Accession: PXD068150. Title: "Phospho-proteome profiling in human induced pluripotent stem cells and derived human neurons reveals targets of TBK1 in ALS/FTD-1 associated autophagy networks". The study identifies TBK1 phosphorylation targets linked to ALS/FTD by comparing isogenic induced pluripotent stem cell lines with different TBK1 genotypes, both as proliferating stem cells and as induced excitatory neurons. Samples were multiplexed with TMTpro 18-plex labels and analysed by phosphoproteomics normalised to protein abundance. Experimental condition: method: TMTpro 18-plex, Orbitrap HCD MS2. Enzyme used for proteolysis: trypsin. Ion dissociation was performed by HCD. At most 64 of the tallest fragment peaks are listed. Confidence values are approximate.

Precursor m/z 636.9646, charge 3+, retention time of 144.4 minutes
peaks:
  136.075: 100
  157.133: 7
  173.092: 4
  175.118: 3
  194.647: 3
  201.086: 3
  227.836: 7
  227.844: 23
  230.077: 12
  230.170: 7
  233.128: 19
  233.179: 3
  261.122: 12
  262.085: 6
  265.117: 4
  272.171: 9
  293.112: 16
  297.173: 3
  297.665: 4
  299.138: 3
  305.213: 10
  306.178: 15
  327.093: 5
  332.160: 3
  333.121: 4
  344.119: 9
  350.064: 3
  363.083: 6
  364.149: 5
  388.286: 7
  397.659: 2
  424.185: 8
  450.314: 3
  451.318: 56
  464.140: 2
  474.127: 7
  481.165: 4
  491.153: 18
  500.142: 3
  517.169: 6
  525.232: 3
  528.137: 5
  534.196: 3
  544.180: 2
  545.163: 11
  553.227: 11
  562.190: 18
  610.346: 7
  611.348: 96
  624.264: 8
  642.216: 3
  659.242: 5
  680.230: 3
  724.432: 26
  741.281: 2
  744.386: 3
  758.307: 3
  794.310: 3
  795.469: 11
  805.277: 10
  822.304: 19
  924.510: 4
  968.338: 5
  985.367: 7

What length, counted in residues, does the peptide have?
Length: 13 residues.

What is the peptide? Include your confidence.
#1 DNNM[Oxidation]APYYEALC[Carbamidomethyl]K[TMTpro] (confidence 99%)

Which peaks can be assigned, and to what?
136.075  Imm-Y
611.348  y2
451.318  y1
724.432  y3
822.304  b7
233.128  int. PY-CO
491.153  b4
562.190  b5
293.112  int. YE
306.178  y2++
261.122  int. PY
230.077  b2
553.227  int. PYYE
545.163  b5-NH3
795.469  y4
305.213  cleaved tag
805.277  b7-NH3
344.119  b3
624.264  int. PYYEA
424.185  int. PYY
474.127  b4-NH3
985.367  b8
262.085  int. NM[Oxidation]
327.093  b3-NH3
659.242  b6
968.338  b8-NH3
364.149  int. YEA
265.117  int. YE-CO
297.665  y2-NH3++
173.092  int. EA-CO
333.121  int. NM[Oxidation]A
924.510  y5
534.196  a5
758.307  b7-CH4SO
201.086  int. EA
642.216  b6-NH3
794.310  a7
332.160  int. APY
544.180  b5-H2O

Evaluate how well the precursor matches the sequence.
The theoretical value, m/z 636.9646, yields a relative error of +0.1 ppm.

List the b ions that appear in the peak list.
b2, b3, b4, b5, b6, b7 and b8.

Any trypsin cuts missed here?
No missed sites.